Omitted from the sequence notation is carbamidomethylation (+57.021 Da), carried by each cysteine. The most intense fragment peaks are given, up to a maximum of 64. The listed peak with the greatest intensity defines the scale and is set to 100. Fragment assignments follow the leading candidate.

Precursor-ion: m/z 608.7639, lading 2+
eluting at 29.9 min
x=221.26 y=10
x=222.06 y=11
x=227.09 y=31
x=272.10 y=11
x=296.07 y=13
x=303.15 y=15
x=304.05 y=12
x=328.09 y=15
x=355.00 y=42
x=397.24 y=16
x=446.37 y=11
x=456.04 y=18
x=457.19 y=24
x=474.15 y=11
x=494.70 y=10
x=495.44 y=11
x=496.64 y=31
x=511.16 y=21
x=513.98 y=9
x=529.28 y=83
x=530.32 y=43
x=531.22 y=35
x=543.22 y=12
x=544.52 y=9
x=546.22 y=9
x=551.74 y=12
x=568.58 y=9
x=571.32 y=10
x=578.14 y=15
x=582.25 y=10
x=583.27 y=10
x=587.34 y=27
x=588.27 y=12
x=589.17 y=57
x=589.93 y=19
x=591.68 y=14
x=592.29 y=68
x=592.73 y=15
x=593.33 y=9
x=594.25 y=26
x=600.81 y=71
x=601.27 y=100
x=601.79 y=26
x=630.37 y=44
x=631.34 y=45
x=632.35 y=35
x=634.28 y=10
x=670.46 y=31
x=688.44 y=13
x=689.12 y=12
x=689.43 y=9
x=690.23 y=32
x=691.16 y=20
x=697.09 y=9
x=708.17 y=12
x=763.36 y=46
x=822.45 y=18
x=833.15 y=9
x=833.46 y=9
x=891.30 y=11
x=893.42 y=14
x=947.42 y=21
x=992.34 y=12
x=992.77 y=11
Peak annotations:
303.15 → y2
529.28 → y4
630.37 → y5
328.09 → b3
456.04 → b4
587.34 → b5
688.44 → b6
588.27 → b5 M+1
Best candidate: DPDQMTPEQR - 99%
Modifications: none
Precursor error: -4.7 ppm
Backbone bonds with an ion: 5 of 9
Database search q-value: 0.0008
Protein match: formate--tetrahydrofolate ligase (AB1Y20_009274, A0AB34K080)
Position in protein: 233-242
Protein's organism: Prymnesium parvum
Neutral mass: 1215.513 Da
Stretches of unproven order: D1-D3, P7-E8, Q9-R10

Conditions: The sample was obtained from Prymnesium parvum. The sample: strain: 12B1; material: lyophilized cell pellet; extract: tryptic peptides (urea/SDS lysate). Digestion of the proteins employed trypsin. Which instrument and fragmentation? Orbitrap Fusion and CID. Fragment masses are of low resolution, good to about 0.5 m/z.